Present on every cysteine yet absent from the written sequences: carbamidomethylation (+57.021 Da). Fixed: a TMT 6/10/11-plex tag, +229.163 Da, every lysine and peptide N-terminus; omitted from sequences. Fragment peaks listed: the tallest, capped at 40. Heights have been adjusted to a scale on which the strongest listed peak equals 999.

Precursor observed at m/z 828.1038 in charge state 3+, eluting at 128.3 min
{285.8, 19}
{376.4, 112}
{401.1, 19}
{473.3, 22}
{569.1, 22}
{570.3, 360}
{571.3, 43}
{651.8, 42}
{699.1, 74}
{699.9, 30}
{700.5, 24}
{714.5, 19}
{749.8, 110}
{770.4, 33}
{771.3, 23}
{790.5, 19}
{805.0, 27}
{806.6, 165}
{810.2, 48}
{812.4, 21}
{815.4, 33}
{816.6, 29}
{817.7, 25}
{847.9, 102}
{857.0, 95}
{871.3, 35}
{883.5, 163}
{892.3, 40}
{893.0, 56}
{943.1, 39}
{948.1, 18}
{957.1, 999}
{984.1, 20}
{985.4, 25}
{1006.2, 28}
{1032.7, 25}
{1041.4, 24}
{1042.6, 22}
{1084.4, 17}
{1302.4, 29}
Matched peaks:
376.4 → y_1+
473.3 → y_2+
570.3 → y_3+
571.3 → y_3+ 13C
651.8 → b_8++
700.5 → b_9++
749.8 → b_10++
770.4 → y_5+
806.6 → b_11++
847.9 → b_12-H2O++
857.0 → b_12++
871.3 → y_6+
883.5 → b_13-H2O++
957.1 → b_14++
1302.4 → b_8+
Call: QWHQEGCFPVLTAEPPK
Match probability: 0.99
Modified residues: only the fixed ones
Formula: C108[13C]8H174N26[15N]2O30S
Share of listed intensity explained: 76%
Bond coverage: 8 of 16
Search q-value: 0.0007
Taxon: Mus musculus
Observed mass: 2481.290 Da
Stretches of unproven order: Q1-F8, A13-E14

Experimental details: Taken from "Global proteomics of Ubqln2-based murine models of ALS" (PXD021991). Species in the dataset: Homo sapiens and Mus musculus. The sample: material: hippocampus; tmt channels: Ubqln2 knockout and wild type littermates mixed; method: TMT10-plex SPS-MS3, Orbitrap Fusion; fraction: 9. Digestion: trypsin. Fragmentation | CID. Fragment masses are of low resolution, good to about 0.5 m/z.